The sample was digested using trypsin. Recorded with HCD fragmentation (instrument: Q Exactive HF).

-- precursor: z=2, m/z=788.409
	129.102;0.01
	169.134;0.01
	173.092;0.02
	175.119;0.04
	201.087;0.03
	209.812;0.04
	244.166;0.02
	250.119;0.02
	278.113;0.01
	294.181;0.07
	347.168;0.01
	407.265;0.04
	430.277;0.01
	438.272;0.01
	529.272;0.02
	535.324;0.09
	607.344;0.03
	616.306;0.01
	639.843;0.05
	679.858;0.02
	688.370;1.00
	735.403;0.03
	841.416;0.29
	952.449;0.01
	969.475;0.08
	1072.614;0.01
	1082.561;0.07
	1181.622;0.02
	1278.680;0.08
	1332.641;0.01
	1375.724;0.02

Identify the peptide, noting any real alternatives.
AEPPVLQPQSPQER
Confidence: 0.99

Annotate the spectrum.
a2+ 173.092, y1+ 175.119, b2+ 201.087, int(PPV) 294.181, int(PPVL) 407.265, int(PVLQ) 438.272, y4+ 529.272, int(PPVLQ) 535.324, b6+ 607.344, y5+ 616.306, y11++ 639.843, y12-NH3++ 679.858, y12++ 688.370, b7+ 735.403, y7+ 841.416, y8-NH3+ 952.449, y8+ 969.475, y9+ 1082.561, y10+ 1181.622, y11+ 1278.680, y12+ 1375.724

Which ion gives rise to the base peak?
m/z 688.370 is assigned as y12++, that is, the last 12 residues (PPVLQPQSPQER), charge 2+.